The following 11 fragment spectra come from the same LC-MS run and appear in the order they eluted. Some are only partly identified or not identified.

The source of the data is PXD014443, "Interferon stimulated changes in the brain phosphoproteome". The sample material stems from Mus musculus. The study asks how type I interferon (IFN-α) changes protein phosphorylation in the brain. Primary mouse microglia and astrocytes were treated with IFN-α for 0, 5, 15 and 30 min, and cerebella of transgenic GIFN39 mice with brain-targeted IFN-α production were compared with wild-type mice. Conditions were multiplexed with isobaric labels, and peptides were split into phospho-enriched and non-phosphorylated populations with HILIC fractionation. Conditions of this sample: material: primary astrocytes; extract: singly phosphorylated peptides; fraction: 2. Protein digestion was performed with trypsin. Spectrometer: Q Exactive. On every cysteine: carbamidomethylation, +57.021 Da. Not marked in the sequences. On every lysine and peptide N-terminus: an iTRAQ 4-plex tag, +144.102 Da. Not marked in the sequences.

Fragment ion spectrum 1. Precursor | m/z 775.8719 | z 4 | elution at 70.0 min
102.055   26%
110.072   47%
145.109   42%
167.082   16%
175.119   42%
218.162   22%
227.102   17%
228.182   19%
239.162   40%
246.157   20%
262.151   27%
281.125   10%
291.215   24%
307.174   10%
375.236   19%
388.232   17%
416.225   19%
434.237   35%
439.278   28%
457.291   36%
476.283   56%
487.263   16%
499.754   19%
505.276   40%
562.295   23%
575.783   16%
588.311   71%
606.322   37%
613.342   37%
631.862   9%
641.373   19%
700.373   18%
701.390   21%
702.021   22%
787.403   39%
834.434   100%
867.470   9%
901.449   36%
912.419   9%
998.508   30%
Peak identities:
175.12  y1 +R
262.15  y2 +S
375.24  y3 +L
476.28  y4 +T
613.34  y5 +H
307.17  y5 2+
700.37  y6 +S
787.40  y7 +S
901.45  y8 +N
998.51  y9 +P
499.75  y9 2+
246.16  b1 +T
434.24  b3 +ST
505.28  b4 +A
606.32  b5 +T
834.43  b7 +ID
416.23  b3-H2O
487.26  b4-H2O
588.31  b5-H2O
701.39  b6-H2O
218.16  a1
227.10  internal-PE
439.28  internal-PSK-H2O
457.29  internal-PSK
641.37  internal-PSKPS
102.06  immonium E
110.07  immonium H
145.11  intact tag
Possible identities:
* TSTATIDPSKPSPESM[+15.9949]S[+79.9663]PNSSHTLSR at M+1 (40%)
* TSTATIDPSKPS[+79.9663]PESM[+15.9949]SPNSSHTLSR at M+1 (35%)
* TSTATIDPSKPSPES[+79.9663]M[+15.9949]SPNSSHTLSR at M+1 (15%)
* TSTATIDPS[+79.9663]KPSPESM[+15.9949]SPNSSHTLSR at M+1 (10%)

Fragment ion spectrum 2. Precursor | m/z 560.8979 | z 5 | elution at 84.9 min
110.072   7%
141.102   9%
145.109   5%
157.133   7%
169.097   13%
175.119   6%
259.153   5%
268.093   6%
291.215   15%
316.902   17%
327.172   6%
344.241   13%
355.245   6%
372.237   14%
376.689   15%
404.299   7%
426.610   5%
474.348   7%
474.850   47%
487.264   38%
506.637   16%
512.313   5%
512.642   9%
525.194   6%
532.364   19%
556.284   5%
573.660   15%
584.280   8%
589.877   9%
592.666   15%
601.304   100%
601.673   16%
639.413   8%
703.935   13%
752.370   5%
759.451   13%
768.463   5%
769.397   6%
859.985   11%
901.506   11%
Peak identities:
291.22  y1 +K
404.30  y2 +I
474.85  y4 2+ +KK
316.90  y4 3+
532.36  y5 2+ +D
355.25  y5 3+
589.88  y6 2+ +D
639.41  y7 2+ +V
426.61  y7 3+
703.94  y8 2+ +E
512.31  y9 3+ +Q
259.15  b2 +GG
372.24  b3 +I
487.26  b4 +D
601.30  b5 +N
769.40  b7 +PA
759.45  y9-NH3 2+
859.99  y11-H3PO4 2+
584.28  b5-NH3
752.37  b7-NH3
344.24  a3
141.10  internal-PA-CO
169.10  internal-PA
145.11  intact tag
Possible identities:
* GGIDNPAITS[+79.9663]DQEVDDKKIK at M+1 (85%)
* GGIDNPAIT[+79.9663]SDQEVDDKKIK at M+1 (10%)

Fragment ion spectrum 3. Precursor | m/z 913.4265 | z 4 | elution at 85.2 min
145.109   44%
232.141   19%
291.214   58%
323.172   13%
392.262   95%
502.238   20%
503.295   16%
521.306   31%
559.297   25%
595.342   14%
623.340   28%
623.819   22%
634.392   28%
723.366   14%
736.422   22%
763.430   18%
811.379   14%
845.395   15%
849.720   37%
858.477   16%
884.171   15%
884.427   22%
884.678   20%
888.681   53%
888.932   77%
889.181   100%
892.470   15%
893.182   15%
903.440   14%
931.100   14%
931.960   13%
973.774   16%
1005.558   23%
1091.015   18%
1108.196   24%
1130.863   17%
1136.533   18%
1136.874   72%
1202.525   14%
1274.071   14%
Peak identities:
291.21  y1 +K
392.26  y2 +T
521.31  y3 +E
634.39  y4 +L
763.43  y5 +E
892.47  y6 +E
1005.56  y7 +I
931.96  y14 2+
232.14  b1 +S
503.30  y3-H2O
502.24  b5-H3PO4
845.40  b10-H3PO4
559.30  b11-H3PO4 2+
623.82  b12-H3PO4 2+
723.37  b14-H3PO4 2+
1274.07  b23-H3PO4 2+
888.68  precursor-H3PO4 4+
145.11  intact tag
888.93  precursor-H3PO4 4+ iso1
889.18  precursor-H3PO4 4+ iso2
Possible identities:
* SGS[+79.9663]GSGGASAKEAQEDRSQQQDDIEELETK at M+1 (50%)
* SGSGS[+79.9663]GGASAKEAQEDRSQQQDDIEELETK at M+1 (30%)
* SGSGSGGAS[+79.9663]AKEAQEDRSQQQDDIEELETK at M+1 (5%)

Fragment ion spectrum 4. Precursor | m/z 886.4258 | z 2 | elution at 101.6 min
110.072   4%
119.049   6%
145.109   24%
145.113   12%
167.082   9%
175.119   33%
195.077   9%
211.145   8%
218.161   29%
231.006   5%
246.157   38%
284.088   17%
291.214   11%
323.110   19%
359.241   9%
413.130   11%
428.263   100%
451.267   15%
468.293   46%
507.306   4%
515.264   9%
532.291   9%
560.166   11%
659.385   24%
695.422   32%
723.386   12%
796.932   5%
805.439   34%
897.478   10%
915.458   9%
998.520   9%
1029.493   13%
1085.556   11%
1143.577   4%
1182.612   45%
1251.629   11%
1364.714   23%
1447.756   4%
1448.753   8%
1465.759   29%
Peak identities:
175.12  y1 +R
532.29  y4 +PLM[+15.9949]
246.16  b1 +T
359.24  b2 +I
468.29  y4-CH4SO
515.26  y4-NH3
695.42  y6-CH4SO
897.48  y8-CH4SO
998.52  y9-CH4SO
428.26  b3-H2O
915.46  b8-H3PO4
1029.49  b9-H3PO4
218.16  a1
145.11  intact tag
Possible identities:
* TISPS[+79.9663]TSN[+0.9840]NIPLM[+15.9949]R (35%)
* TIS[+79.9663]PSTSNNIPLM[+15.9949]R at M+1 (15%)
* TISPS[+79.9663]TSNN[+0.9840]IPLM[+15.9949]R (10%)

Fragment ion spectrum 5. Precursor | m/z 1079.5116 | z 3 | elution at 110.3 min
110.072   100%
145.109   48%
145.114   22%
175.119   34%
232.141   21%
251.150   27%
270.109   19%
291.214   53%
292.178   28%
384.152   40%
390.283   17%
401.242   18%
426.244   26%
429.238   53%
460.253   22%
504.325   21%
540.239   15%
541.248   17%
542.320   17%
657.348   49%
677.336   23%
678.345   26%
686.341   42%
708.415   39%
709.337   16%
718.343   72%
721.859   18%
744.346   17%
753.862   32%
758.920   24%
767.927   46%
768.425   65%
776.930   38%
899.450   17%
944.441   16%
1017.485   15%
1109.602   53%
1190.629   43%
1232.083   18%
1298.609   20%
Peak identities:
175.12  y1 +R
1109.60  y10
292.18  b1 +F
429.24  b2 +H
542.32  b3 +L
657.35  b4 +D
899.45  b6 +QN
744.35  b12 2+
767.93  y14-H3PO4 2+
401.24  a2
110.07  immonium H
145.11  intact tag
768.43  y14-H3PO4 2+ iso1
Possible identities:
* FHLDQNMGSSEPDLRSS[+79.9663]PVNSHLSLSR at M+2 (60%)
* FHLDQNMGSS[+79.9663]EPDLRSSPVNSHLSLSR at M+2 (10%)
* FHLDQNMGS[+79.9663]SEPDLRSSPVNSHLSLSR at M+2 (10%)
* FHLDQNMGSSEPDLRS[+79.9663]SPVNSHLSLSR at M+2 (10%)

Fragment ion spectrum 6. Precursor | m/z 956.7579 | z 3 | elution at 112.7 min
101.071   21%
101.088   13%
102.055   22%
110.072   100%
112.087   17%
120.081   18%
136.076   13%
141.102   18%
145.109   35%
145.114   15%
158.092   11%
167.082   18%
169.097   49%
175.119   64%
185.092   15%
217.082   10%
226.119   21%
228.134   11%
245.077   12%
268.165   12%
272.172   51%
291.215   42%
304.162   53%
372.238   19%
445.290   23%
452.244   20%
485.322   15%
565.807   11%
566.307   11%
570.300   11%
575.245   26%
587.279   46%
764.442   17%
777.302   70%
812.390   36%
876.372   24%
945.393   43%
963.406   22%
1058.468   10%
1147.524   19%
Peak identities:
175.12  y1 +R
304.16  y2 +E
587.28  y5 +PAD
812.39  y7 +PQ
575.25  b4
777.30  b6 +SD
876.37  b7 +V
963.41  b8 +S
1147.52  b10 +LA
158.09  y1-NH3
945.39  b8-H2O
1058.47  b9-H2O
268.17  internal-PAV
101.07  immonium Q
102.06  immonium E
112.09  immonium R-NH3
145.11  intact tag
Possible identities:
* GEEDSDVSLAPAVQQMSS[+79.9663]PQPADER at M+1 (70%)
* GEEDSDVSLAPAVQQMS[+79.9663]SPQPADER at M+1 (15%)

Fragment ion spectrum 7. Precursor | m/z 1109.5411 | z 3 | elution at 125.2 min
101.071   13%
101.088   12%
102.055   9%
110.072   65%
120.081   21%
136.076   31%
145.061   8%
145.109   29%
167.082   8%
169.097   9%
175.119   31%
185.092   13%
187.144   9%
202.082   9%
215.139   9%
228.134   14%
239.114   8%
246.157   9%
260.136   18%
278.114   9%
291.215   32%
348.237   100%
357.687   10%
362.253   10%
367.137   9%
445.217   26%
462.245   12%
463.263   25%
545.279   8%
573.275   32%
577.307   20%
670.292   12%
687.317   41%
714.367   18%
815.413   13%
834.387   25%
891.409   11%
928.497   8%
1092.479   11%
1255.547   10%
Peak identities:
291.22  y1 +K
348.24  y2 +G
463.26  y3 +N[+0.9840]
577.31  y4 +N
714.37  y5 +H
357.69  y5 2+
815.41  y6 +T
928.50  y7 +L
260.14  b1 +D
445.22  b3 +AN
573.28  b4 +Q
687.32  b5 +N
834.39  b6 +F
891.41  b7 +G
1092.48  b9 +SN
1255.55  b10 +Y
670.29  b5-NH3
545.28  a4
145.06  internal-GS
187.14  internal-TL-CO
202.08  internal-SN
215.14  internal-TL
228.13  internal-LN
239.11  internal-TH
278.11  internal-NY
367.14  internal-HNN[+0.9840]
101.07  immonium Q
110.07  immonium H
120.08  immonium F
136.08  immonium Y
145.11  intact tag
Possible identities:
* DANQNFGSNYNSGQTLNLSLDLTHNN[+0.9840]GK at M+1 (90%)

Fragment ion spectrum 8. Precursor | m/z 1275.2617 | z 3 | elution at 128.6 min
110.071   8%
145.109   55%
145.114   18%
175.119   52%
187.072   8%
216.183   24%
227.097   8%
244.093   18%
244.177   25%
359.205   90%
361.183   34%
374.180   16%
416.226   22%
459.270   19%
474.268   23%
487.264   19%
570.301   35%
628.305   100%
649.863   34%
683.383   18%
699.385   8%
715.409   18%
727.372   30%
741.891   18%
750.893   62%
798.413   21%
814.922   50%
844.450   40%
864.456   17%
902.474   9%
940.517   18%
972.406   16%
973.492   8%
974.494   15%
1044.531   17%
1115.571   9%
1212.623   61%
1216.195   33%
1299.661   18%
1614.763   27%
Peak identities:
175.12  y1 +R
361.18  y3 +GE
474.27  y4 +L
715.41  y6 +QL
844.45  y7 +E
973.49  y8 +E
1044.53  y9 +A
1115.57  y10 +A
1212.62  y11 +P
1299.66  y12 +S
1614.76  y15 +GEE
244.18  b1 +V
359.21  b2 +D
416.23  b3 +G
628.31  b5 +PD
727.37  b6 +V
798.41  b7 +A
649.86  b10 2+ +LKD
750.89  b12 2+ +SD
814.92  b13 2+ +Q
864.46  b14 2+ +V
741.89  b12-H2O 2+
216.18  a1
187.07  internal-GE
244.09  internal-DQ
145.11  intact tag
974.49  y8 iso1
Possible identities:
* VDGPDVALKDSDQVAQS[+79.9663]DGEESPAAEEQLLGER at M+1 (85%)
* VDGPDVALKDSDQVAQ[+0.9840]S[+79.9663]DGEESPAAEEQLLGER (10%)

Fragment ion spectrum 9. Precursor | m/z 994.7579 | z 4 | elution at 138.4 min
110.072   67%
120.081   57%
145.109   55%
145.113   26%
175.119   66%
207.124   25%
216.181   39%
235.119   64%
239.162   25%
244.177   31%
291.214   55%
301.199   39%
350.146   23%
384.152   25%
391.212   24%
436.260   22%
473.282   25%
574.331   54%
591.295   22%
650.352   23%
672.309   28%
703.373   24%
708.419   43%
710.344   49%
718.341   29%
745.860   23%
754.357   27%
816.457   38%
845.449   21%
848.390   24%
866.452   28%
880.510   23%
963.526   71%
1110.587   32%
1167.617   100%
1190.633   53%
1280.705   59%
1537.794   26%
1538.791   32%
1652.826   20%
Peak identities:
175.12  y1 +R
473.28  y4 +GLQ
574.33  y5 +T
703.37  y6 +E
816.46  y7 +L
963.53  y8 +F
1110.59  y9 +F
1167.62  y10 +G
1280.71  y11 +L
1537.79  y13 +QE
1652.83  y14 +D
244.18  b1 +V
391.21  b2 +M[+15.9949]
650.35  b10-H3PO4 2+
216.18  a1
207.12  internal-PH-CO
235.12  internal-PH
350.15  internal-PHD
110.07  immonium H
120.08  immonium F
145.11  intact tag
1538.79  y13 iso1
Possible identities:
* VM[+15.9949]LT[+79.9663]NIQNRSPKPGPAPHDQELGFFLETGLQR at M+1 (75%)
* VM[+15.9949]LTNIQNRS[+79.9663]PKPGPAPHDQELGFFLETGLQR at M+1 (10%)

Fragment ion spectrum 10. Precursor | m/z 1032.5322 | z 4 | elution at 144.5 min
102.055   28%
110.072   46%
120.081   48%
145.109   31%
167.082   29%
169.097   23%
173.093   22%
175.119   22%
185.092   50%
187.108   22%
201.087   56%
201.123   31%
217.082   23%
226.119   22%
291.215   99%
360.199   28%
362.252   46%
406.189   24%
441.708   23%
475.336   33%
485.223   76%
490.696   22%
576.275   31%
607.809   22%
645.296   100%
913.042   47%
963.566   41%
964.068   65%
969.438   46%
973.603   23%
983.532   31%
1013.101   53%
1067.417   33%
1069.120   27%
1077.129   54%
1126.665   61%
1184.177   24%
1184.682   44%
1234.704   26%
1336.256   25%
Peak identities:
291.22  y1 +K
973.60  y6
913.04  y14 2+
963.57  y15 2+ +T
1013.10  y16 2+ +V
1077.13  y17 2+ +Q
1126.67  y18 2+ +V
1184.18  y19 2+ +D
1234.70  y20 2+ +T
360.20  b3 +GSA
576.28  b5 +SE
1184.68  y8-NH3
645.30  b6-H3PO4
1067.42  b10-H2O
167.08  internal-PS-H2O
169.10  internal-SV-H2O
173.09  internal-AT
185.09  internal-PS
187.11  internal-SV
201.09  internal-AE
201.12  internal-VT
217.08  internal-SE
102.06  immonium E
145.11  intact tag
964.07  y15 2+ iso1
Possible identities:
* GSASES[+79.9663]PSASVAEATTTDVQVTPTALLQLDREQIRK at M+2 (85%)

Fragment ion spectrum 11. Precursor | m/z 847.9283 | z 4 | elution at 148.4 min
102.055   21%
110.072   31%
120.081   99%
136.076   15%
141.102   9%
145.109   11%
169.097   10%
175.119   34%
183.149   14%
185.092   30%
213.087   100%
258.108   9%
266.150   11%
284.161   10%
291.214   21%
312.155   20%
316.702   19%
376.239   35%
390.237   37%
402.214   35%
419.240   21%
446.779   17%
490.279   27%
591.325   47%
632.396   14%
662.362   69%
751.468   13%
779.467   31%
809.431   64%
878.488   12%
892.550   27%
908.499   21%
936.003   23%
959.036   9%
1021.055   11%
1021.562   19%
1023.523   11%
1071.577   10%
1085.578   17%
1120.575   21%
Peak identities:
175.12  y1 +R
419.24  y3 +PF
490.28  y4 +A
591.33  y5 +T
662.36  y6 +A
809.43  y7 +F
908.50  y8 +V
1023.52  y9 +D
1120.58  y10 +P
632.40  b3 +KSQ
316.70  b3 2+
779.47  b4 +F
390.24  b4 2+
892.55  b5 +L
446.78  b5 2+
402.21  y3-NH3
878.49  b13-H3PO4 2+
936.00  b14-H3PO4 2+
1021.06  b16-H3PO4 2+
1085.58  b17-H3PO4 2+
751.47  a4
141.10  internal-AP-CO
169.10  internal-AP
185.09  internal-PD-CO
213.09  internal-PD
312.16  internal-PDV
102.06  immonium E
120.08  immonium F
145.11  intact tag
1021.56  b16-H3PO4 2+ iso1
Possible identities:
* KSQFLPINQRAS[+79.9663]DDLGEPDVFATAPFR at M+1 (99%)